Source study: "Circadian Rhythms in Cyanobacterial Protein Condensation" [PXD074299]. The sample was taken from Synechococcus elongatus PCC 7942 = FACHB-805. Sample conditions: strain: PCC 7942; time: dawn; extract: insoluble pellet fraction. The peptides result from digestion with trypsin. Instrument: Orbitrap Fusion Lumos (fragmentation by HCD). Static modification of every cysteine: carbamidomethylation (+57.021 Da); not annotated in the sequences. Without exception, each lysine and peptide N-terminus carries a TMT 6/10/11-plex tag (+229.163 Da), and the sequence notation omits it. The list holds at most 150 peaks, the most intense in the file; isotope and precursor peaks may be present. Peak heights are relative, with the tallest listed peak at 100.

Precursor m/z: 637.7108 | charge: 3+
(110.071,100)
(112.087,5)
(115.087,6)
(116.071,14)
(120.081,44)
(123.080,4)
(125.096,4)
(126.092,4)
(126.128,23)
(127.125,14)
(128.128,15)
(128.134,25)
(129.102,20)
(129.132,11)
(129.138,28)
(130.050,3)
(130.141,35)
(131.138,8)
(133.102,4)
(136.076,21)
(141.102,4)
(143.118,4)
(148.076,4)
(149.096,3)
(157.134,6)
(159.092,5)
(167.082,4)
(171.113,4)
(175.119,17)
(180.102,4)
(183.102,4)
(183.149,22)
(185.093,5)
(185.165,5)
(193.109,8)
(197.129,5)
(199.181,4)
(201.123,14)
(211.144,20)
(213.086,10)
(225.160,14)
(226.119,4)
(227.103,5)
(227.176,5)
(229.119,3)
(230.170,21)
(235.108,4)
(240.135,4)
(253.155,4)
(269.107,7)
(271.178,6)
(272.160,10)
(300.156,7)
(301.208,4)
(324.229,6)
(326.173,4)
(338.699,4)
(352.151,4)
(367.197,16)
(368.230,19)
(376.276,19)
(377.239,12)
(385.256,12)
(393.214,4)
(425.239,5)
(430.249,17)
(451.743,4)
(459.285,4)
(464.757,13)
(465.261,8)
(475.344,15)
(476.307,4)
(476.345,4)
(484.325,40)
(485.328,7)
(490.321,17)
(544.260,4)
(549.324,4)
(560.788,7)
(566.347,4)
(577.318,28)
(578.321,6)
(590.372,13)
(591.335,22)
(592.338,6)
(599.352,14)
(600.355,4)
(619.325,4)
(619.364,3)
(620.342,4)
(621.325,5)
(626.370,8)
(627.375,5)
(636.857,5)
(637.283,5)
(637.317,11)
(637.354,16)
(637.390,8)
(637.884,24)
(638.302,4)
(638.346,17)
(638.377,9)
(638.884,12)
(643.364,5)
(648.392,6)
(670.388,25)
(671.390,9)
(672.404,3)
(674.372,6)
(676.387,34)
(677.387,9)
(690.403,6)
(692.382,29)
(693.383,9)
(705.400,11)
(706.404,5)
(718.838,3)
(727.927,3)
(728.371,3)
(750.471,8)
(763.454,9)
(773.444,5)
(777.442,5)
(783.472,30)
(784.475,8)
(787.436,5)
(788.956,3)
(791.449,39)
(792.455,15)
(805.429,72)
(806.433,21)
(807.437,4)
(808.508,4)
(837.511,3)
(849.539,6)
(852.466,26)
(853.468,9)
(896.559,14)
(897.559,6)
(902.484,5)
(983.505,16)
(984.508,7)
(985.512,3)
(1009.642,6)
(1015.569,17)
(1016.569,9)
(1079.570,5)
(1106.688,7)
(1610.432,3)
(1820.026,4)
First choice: AEFVEPLLLADVPLR (confidence 99%)
Modifications: only the fixed ones
Matched intensity: 43%
Order not shown by the fragments: P13-L14
Identified fragments: immonium R-NH3 at 112.087 | immonium F at 120.081 | tag reporter at 126.128 | tag reporter at 127.125 | tag reporter at 128.128 | tag reporter at 128.134 | tag reporter at 129.132 | tag reporter at 129.138 | tag reporter at 130.141 | tag reporter at 131.138 | y(1) at 175.119 | cleaved tag at 230.170 | y(2)-NH3 at 271.178 | internal LAD at 300.156 | b(1) at 301.208 | internal PLL at 324.229 | internal VEP at 326.173 | y(3)-NH3 at 368.230 | y(3) at 385.256 | internal DVPL at 425.239 | b(2) at 430.249 | y(4) at 484.325 | y(4) 13C at 485.328 | a(3) at 549.324 | b(3) at 577.318 | b(3) 13C at 578.321 | y(5) at 599.352 | y(5) 13C at 600.355 | a(4) at 648.392 | y(6) at 670.388 | y(6) 13C at 671.390 | y(6) 13C2 at 672.404 | b(4) at 676.387 | b(4) 13C at 677.387 | a(5) at 777.442 | y(7) at 783.472 | y(7) 13C at 784.475 | b(5) at 805.429 | b(5) 13C at 806.433 | b(5) 13C2 at 807.437 | y(8) at 896.559 | y(8) 13C at 897.559 | b(6) at 902.484 | y(9) at 1009.642 | b(7) at 1015.569 | b(7) 13C at 1016.569 | y(10) at 1106.688